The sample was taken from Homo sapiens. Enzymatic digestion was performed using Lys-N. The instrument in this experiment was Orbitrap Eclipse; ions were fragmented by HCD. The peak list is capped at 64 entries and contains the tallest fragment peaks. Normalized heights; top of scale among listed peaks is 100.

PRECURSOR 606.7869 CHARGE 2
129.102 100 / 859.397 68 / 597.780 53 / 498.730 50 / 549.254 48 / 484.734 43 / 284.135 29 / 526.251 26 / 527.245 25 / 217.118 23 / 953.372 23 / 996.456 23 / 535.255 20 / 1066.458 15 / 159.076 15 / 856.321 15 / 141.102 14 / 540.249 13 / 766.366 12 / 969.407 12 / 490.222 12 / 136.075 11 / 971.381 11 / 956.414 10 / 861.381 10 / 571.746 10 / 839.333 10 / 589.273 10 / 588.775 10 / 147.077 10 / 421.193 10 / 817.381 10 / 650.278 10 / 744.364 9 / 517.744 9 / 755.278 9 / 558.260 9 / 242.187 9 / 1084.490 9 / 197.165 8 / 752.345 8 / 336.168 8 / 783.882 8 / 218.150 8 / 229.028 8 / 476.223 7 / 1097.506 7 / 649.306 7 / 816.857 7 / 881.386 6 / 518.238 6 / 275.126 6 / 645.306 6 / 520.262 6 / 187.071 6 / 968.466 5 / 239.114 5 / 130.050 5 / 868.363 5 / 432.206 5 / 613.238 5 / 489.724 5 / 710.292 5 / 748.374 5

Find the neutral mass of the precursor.
M = (m/z − 1.00728) × 2 = 1211.559 Da.

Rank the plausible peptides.
KLNEC(+57.02)VDHTP - high

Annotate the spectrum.
b7+	859.397
precursor-H2O++	597.780
b8++	498.730
b9++	549.254
y2+	217.118
y8-H2O+	953.372
b8+	996.456
y9-H2O+	1066.458
b9-H2O++	540.249
b8-NH3++	490.222
y8+	971.381
y7-H2O+	839.333
b7-H2O++	421.193
b6+	744.364
b2+	242.187
y3-H2O+	336.168
b9+	1097.506
b5+	645.306
a8+	968.466
int. HT	239.114
b8-H2O++	489.724
y6-H2O+	710.292